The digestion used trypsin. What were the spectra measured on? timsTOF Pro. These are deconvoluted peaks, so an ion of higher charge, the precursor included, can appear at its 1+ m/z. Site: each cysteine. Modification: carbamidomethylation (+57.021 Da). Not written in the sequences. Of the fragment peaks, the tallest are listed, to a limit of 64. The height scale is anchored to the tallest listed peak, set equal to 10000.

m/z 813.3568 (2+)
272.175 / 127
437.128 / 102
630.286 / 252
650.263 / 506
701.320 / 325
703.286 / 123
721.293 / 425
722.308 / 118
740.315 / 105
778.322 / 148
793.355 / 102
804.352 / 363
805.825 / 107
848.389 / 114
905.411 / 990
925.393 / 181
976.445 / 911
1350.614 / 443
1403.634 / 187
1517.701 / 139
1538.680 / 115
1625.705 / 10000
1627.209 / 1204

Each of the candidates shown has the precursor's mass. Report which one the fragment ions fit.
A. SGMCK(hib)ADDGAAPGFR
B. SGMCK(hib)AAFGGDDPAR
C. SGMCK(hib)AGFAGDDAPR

Candidate C, SGMCK(hib)AGFAGDDAPR. The b and y ions that match come to 6 for A, 7 for B and 12 for C.

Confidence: good
Peak annotations:
- y2, 272.175
- y6, 630.286
- b5, 650.263
- y7, 701.320
- b6-18, 703.286
- b6, 721.293
- b7, 778.322
- precursor-18^2+, 804.352
- y8, 848.389
- y9, 905.411
- b8, 925.393
- y10, 976.445
- y12, 1350.614
- y14, 1538.680
- precursor, 1625.705